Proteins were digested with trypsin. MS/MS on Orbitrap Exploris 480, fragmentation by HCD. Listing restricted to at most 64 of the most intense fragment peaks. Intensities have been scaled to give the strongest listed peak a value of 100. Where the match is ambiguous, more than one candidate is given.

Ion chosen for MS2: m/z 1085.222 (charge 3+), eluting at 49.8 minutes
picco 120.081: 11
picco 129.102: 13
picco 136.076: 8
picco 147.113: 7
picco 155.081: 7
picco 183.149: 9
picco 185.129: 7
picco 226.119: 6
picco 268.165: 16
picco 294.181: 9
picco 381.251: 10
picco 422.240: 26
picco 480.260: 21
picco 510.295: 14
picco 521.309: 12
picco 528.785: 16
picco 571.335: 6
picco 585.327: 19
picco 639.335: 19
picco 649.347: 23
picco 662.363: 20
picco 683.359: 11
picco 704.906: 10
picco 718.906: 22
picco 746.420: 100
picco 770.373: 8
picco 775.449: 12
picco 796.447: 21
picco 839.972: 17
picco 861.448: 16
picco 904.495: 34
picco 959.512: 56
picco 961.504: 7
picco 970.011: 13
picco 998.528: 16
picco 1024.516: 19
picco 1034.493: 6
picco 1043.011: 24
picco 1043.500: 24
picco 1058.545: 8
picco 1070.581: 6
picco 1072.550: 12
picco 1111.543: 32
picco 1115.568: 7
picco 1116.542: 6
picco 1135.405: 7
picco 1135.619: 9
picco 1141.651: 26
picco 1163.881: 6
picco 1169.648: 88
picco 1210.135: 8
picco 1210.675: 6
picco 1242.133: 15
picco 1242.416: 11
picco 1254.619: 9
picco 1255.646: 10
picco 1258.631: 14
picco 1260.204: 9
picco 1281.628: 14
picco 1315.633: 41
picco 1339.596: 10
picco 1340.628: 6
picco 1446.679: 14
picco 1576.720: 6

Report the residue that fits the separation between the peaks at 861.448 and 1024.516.
The interval measures 163.068 and matches tyrosine (Y), residue mass 163.063.

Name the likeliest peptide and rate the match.
FIREHLYPIPGLLEEMGFSYDPQVGAFK, 0.99

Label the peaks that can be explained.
[(120.081, "imm. F"), (129.102, "y1-H2O"), (136.076, "imm. Y"), (147.113, "y1"), (155.081, "internal-PG"), (226.119, "internal-PQ"), (268.165, "internal-IPG"), (294.181, "y2"), (381.251, "internal-IPGL"), (422.240, "y4"), (480.260, "b7++"), (510.295, "internal-PGLLE"), (521.309, "y5"), (528.785, "b8++"), (585.327, "b9++"), (639.335, "internal-PGLLEE"), (662.363, "b11++"), (683.359, "b5"), (718.906, "b12++"), (746.420, "y7"), (775.449, "b13++"), (796.447, "b6"), (839.972, "b14++"), (861.448, "y8"), (904.495, "b15++"), (959.512, "b7"), (961.504, "b16-NH3++"), (970.011, "b16++"), (998.528, "b17++"), (1024.516, "y9"), (1034.493, "y19-NH3++"), (1043.011, "y19++"), (1111.543, "y10"), (1115.568, "b19++"), (1141.651, "a9"), (1169.648, "b9"), (1254.619, "b21++"), (1315.633, "y12"), (1446.679, "y13")]

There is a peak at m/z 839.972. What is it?
The signal at m/z 839.972 is annotated b14++: the first 14 residues (FIREHLYPIPGLLE), charge 2+.

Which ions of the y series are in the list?
y1, y2, y4, y5, y7, y8, y9, y10, y12, y13 and y19.

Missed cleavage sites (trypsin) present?
Number missed: 1, directly after R3.